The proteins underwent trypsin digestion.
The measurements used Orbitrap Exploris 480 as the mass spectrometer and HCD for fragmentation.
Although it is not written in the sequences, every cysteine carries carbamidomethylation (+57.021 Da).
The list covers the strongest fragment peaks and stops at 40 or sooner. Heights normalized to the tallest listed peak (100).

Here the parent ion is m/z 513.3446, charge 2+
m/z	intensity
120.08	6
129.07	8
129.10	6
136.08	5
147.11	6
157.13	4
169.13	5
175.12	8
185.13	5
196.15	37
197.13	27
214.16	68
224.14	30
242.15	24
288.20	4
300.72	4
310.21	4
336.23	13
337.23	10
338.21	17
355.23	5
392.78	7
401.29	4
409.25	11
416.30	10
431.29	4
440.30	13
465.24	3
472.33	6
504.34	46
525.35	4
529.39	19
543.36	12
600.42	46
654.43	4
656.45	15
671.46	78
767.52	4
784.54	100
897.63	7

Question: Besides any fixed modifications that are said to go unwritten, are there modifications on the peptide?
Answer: No modification to report.

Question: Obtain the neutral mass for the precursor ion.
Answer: The value is 1024.675 Da, the product of (m/z − 1.00728) and 2.

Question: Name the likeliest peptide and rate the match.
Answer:
1) QIIAALLRK (prob. 0.99)

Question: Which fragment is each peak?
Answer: 129.10 y1-H2O | 147.11 y1 | 157.13 int(IA-CO) | 185.13 int(IA) | 214.16 a2 | 224.14 b2-H2O | 242.15 b2 | 300.72 y5++ | 336.23 y6++ | 337.23 b3-H2O | 338.21 b3-NH3 | 355.23 b3 | 392.78 y7++ | 409.25 b4-NH3 | 416.30 y3 | 431.29 b8-H2O++ | 440.30 b8++ | 504.34 parent-H2O++ | 529.39 y4 | 600.42 y5 | 654.43 y6-NH3 | 671.46 y6 | 767.52 y7-NH3 | 784.54 y7 | 897.63 y8

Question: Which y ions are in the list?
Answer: y1, y3, y4, y5, y6, y7 and y8.

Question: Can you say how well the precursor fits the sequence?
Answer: The calculated m/z is 513.3451, so the error is -1.0 ppm.

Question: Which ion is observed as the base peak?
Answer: m/z 784.54 represents y7, namely the last 7 residues (IAALLRK), charge 1+.